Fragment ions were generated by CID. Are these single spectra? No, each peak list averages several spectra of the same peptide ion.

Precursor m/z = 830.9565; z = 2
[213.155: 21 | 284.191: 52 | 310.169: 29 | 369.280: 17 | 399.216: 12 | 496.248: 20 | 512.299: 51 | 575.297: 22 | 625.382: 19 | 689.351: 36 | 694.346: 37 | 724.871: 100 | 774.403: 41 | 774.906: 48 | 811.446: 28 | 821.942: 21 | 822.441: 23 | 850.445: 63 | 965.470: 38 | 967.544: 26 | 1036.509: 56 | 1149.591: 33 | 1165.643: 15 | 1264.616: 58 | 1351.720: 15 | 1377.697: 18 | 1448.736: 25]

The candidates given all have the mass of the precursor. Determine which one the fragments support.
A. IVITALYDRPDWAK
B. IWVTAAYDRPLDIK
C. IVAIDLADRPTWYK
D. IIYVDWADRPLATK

(C)

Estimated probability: 0.99
Marked peaks: 724.87 y12^2; 850.45 y6; 1264.62 y10; 1036.51 y8; 284.19 b3; 512.30 b5; 774.91 y13^2 13C; 774.40 y13^2; 965.47 y7; 694.35 y5; 689.35 y11^2; 1149.59 y9; 310.17 y2; 811.45 b8; 967.54 b9; 1448.74 y12; 822.44 precursor-NH3^2; 575.30 y9^2; 213.16 b2; 821.94 precursor-H2O^2; 496.25 y3; 625.38 b6; 1377.70 y11; 1165.64 b11; 1351.72 b12; 399.22 int. VAID